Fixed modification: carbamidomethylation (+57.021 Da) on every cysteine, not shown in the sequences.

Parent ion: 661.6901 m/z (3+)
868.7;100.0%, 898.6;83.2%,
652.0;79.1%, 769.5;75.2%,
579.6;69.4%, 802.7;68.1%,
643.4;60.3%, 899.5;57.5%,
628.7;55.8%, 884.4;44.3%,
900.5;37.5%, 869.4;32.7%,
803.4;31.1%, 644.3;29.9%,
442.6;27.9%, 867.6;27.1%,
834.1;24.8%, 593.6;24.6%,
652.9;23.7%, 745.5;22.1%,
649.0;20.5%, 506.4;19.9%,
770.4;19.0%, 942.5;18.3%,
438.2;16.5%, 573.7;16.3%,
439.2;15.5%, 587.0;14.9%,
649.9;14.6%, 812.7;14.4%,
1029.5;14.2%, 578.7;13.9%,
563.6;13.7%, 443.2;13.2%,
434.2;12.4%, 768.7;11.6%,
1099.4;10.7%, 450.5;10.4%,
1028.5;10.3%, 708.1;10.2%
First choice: VFK[Label:2H(4)]DFSELEPDK[Label:2H(4)]FQNK[Label:2H(4)] (prob. 85%)
Elemental formula: C91H123[2H]12N21O28; Calculated mass: 1982.0539 Da; Explained intensity: 34%; Backbone bonds with an ion: 7 of 15; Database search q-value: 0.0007; Protein match: Glycogen phosphorylase, liver form (PYGL, P06737); Residues the ladder does not order: F5-S6, L8-E9, P10-K16
Fragment annotation: 868.7: y14++, 579.6: y14+++, 802.7: y13++, 628.7: y10++, 884.4: y7, 867.6: y7-NH3, 745.5: y12++, 942.5: y15++, 563.6: y9++, 1099.4: b9

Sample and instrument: Sample: Homo sapiens. The study searches for cellular proteins that bind the interferon-induced antiviral protein MX2 in human 293T cells. Tagged MX2, MX1, the MX2 R11-13A mutant, GFP or GFP fused to the MX2 amino-terminal domain, or empty vector were over-expressed in cells labelled by 3-plex SILAC, affinity purified, pooled and compared by binding protein ratios. Proteolytic enzyme: trypsin. Measured on LTQ Orbitrap Velos. Fragment masses are of low resolution, good to about 0.5 m/z.